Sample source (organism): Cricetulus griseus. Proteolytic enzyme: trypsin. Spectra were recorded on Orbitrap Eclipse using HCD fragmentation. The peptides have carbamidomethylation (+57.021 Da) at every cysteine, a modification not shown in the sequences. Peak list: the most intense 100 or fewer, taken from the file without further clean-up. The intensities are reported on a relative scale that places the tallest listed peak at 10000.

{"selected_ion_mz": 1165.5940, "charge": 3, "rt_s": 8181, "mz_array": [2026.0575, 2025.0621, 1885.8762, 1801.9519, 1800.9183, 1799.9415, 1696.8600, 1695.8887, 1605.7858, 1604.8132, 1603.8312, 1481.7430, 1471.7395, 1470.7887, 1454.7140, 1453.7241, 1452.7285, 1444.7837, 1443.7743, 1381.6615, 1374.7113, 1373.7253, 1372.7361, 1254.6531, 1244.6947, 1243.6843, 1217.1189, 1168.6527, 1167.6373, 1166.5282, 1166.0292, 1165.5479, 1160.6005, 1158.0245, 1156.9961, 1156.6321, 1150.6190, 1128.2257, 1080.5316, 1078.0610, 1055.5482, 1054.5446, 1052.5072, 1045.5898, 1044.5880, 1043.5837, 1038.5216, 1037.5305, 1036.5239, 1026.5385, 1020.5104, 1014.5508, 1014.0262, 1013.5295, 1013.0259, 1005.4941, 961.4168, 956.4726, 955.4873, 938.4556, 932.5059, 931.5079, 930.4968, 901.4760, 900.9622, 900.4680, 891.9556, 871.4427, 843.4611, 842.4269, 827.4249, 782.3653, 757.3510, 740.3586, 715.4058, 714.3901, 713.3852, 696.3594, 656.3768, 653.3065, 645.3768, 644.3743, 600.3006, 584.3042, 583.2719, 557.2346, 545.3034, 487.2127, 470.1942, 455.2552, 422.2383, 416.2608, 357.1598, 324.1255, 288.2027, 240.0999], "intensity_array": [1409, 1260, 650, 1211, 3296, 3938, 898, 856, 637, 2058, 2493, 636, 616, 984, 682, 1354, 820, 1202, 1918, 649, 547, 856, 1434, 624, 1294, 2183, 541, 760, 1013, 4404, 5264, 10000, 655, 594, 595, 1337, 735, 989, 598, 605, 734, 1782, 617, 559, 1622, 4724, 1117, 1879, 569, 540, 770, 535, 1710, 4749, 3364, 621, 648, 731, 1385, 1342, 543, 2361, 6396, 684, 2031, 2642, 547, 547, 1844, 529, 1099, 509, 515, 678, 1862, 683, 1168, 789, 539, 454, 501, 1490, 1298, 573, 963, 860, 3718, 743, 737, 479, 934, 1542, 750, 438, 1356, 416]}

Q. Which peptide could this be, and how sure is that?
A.
- QTEQLLNQVLSSEPQPVCAESLLSQAVEQLR | 0.99

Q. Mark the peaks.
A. 288.2027 -> y2, 416.2608 -> y3, 545.3034 -> y4, 644.3743 -> y5, 715.4058 -> y6, 843.4611 -> y7, 422.2383 -> y7^2, 930.4968 -> y8, 1043.5837 -> y9, 1243.6843 -> y11, 1372.7361 -> y12, 1443.7743 -> y13, 1603.8312 -> y14, 1799.9415 -> y16, 900.4680 -> y16^2, 2025.0621 -> y18, 1013.0259 -> y18^2, 487.2127 -> b4, 600.3006 -> b5, 713.3852 -> b6, 827.4249 -> b7, 955.4873 -> b8, 1054.5446 -> b9, 1167.6373 -> b10, 1254.6531 -> b11, 1695.8887 -> b15, 1026.5385 -> y9-NH3, 891.9556 -> y16-NH3^2, 470.1942 -> b4-NH3, 583.2719 -> b5-NH3, 696.3594 -> b6-NH3, 938.4556 -> b8-NH3, 1036.5239 -> b9-H2O, 1037.5305 -> b9-NH3, 1150.6190 -> b10-NH3, 1452.7285 -> b13-H2O, 1453.7241 -> b13-NH3, 357.1598 -> int PVC, 557.2346 -> int PVCAE, 653.3065 -> int PQPVCA, 645.3768 -> y5 13C, 714.3901 -> b6 13C, 900.9622 -> y16^2 13C, 931.5079 -> y8 13C, 932.5059 -> y8 13C2, 1013.5295 -> y18^2 13C, 1014.0262 -> y18^2 13C2, 1044.5880 -> y9 13C, 1045.5898 -> y9 13C2, 1055.5482 -> b9 13C, 1244.6947 -> y11 13C, 1444.7837 -> y13 13C, 2026.0575 -> y18 13C

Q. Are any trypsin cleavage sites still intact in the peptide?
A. Count: 0.